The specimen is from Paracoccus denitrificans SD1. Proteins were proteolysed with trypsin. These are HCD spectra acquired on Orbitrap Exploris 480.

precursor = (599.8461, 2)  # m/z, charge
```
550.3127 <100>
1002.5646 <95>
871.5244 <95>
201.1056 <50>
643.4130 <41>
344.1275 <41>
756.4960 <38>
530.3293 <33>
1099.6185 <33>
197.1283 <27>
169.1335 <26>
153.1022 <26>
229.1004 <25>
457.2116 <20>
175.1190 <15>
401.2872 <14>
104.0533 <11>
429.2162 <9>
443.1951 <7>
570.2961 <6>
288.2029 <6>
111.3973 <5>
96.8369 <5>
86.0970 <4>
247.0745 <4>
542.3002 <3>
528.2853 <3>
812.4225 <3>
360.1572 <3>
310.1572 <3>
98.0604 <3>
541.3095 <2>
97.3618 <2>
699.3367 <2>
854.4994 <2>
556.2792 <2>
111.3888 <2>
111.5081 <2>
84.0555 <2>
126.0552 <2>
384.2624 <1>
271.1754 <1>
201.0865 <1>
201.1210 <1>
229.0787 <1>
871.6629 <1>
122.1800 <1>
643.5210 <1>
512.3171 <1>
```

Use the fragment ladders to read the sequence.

Precursor (2+) at m/z 599.8461: neutral mass 1197.678 Da.

y series read C-terminus first; origin at water plus a proton (19.018):
y1 175.1190: +156.1012 = R
y2 288.2029: +113.0839 = L/I
y3 401.2872: +113.0843 = L/I
y4 530.3293: +129.0421 = E
y5 643.4130: +113.0837 = L/I
y6 756.4960: +113.0830 = L/I
y7 871.5244: +115.0284 = D
y8 1002.5646: +131.0402 = M
y9 1099.6185: +97.0539 = P
Remainder from the last y ion to MH+: 99.07 = V

b series, N-terminal end first, starting from the mass of a proton (1.007):
b2 197.1283: +196.1210 = a gap that could be P + V
b4 443.1951: +246.0668 = a gap that could be D + M
b5 556.2792: +113.0841 = L/I

This spectrum was matched to VPMDLIELLR, which has a computed mass of 1197.679 Da. These steps cannot tell L from I.

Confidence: very strong, 99%
Marked peaks: 550.3127: y9++ | 1002.5646: y8 | 871.5244: y7 | 201.1056: int PM-CO | 643.4130: y5 | 344.1275: int PMD | 756.4960: y6 | 530.3293: y4 | 1099.6185: y9 | 197.1283: b2 | 169.1335: a2 | 229.1004: int PM | 457.2116: int PMDL | 175.1190: y1 | 401.2872: y3 | 104.0533: imm. M | 443.1951: b4 | 570.2961: int PMDLI | 288.2029: y2 | 86.0970: imm. L/I | 247.0745: int MD | 528.2853: a5 | 360.1572: int MDL | 310.1572: b3-H2O | 541.3095: y9-H2O++ | 699.3367: int PMDLIE | 854.4994: y7-NH3 | 556.2792: b5 | 384.2624: y3-NH3 | 271.1754: y2-NH3 | 512.3171: y4-H2O